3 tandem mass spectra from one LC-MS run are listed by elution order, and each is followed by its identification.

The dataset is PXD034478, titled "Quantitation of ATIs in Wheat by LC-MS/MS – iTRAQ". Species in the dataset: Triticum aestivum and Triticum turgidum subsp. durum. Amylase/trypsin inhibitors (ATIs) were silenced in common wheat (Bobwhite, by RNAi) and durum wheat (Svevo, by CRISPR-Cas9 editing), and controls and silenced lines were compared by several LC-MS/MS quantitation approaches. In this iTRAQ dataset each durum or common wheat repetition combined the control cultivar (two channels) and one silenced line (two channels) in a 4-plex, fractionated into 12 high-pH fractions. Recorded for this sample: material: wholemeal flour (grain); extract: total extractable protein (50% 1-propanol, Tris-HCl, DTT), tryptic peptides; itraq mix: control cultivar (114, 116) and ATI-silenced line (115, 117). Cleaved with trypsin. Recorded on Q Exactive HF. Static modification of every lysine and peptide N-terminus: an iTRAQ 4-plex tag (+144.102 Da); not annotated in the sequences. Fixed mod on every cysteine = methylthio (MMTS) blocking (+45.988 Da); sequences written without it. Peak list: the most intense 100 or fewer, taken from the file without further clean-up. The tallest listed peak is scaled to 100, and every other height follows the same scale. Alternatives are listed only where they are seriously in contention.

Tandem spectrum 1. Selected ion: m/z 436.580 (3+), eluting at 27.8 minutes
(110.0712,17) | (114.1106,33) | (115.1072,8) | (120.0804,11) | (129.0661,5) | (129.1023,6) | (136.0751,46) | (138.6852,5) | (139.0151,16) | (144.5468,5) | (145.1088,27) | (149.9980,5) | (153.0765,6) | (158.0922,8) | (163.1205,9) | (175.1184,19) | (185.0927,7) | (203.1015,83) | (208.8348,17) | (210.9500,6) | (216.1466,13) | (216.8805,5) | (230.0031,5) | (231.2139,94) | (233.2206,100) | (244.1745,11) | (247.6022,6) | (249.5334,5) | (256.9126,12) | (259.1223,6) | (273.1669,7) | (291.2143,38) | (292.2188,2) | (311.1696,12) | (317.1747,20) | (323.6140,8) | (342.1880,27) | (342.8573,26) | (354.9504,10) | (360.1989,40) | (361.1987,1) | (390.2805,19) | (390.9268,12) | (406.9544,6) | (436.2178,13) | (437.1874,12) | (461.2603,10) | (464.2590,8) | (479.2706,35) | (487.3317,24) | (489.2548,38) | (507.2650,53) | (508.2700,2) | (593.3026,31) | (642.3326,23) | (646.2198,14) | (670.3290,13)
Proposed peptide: VYGEPMPVK
Certainty: 98%
Elemental formula: C55[13C]6H98N12[15N]2O15S; Theoretical neutral mass: 1306.7199 Da; Explained intensity: 22%; Backbone bonds with an ion: 6 of 8
Annotated peaks: 114.1106: reporter ion; 115.1072: reporter ion; 136.0751: Y immonium; 145.1088: intact tag; 244.1745: b1; 291.2143: y1; 292.2188: y1 isotope; 390.2805: y2; 464.2590: b3; 487.3317: y3; 593.3026: b4

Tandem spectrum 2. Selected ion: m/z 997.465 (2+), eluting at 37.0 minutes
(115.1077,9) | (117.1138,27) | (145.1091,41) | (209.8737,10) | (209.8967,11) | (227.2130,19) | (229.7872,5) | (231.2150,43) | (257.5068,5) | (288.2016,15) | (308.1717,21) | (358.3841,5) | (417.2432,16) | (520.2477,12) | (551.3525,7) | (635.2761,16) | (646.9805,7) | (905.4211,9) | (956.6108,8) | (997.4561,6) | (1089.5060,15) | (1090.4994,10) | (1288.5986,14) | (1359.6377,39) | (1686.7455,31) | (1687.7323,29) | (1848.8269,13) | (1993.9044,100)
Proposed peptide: YPDDAGAAGGAESVGDELR
Certainty: 90%
Elemental formula: C80[13C]3H128N23[15N]O33; Theoretical neutral mass: 1992.9147 Da; Explained intensity: 69%; Backbone bonds with an ion: 7 of 18
Annotated peaks: 115.1077: reporter ion; 117.1138: reporter ion; 145.1091: intact tag; 288.2016: y2; 308.1717: b1; 417.2432: y3; 520.2477: b3; 635.2761: b4; 905.4211: b8; 997.4561: parent²⁺; 1089.5060: y11; 1288.5986: y14; 1359.6377: y15; 1686.7455: y18; 1993.9044: parent

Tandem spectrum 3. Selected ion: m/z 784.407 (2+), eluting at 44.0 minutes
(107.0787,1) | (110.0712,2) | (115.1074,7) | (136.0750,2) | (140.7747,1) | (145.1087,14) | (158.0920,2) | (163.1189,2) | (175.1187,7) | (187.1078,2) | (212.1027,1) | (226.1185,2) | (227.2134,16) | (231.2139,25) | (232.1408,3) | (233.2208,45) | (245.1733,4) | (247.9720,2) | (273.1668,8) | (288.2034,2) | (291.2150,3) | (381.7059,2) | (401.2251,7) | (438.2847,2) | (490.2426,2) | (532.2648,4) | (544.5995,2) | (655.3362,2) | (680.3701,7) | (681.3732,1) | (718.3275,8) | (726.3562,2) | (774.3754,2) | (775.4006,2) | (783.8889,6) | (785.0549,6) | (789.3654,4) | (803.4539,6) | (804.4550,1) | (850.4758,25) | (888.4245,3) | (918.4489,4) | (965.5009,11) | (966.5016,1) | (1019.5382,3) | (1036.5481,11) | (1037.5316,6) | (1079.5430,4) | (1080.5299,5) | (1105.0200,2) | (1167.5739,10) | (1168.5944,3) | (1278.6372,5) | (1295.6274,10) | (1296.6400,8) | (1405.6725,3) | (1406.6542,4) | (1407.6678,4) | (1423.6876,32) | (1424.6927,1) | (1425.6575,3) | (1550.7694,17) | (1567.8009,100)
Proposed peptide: QQMADAVTALYGR
Certainty: 99%
Elemental formula: C64[13C]3H110N19[15N]O21S; Theoretical neutral mass: 1566.7946 Da; Explained intensity: 50%; Backbone bonds with an ion: 9 of 12
Annotated peaks: 115.1074: reporter ion; 136.0750: Y immonium; 145.1087: intact tag; 158.0920: y1-NH3; 175.1187: y1; 232.1408: y2; 245.1733: a1; 273.1668: b1; 381.7059: y7-NH3²⁺; 401.2251: b2; 532.2648: b3; 680.3701: y6; 681.3732: y6 isotope; 718.3275: b5; 775.4006: parent-H2O²⁺; 789.3654: b6; 850.4758: y8; 965.5009: y9; 966.5016: y9 isotope; 1167.5739: y11; 1295.6274: y12; 1296.6400: y12 isotope; 1567.8009: parent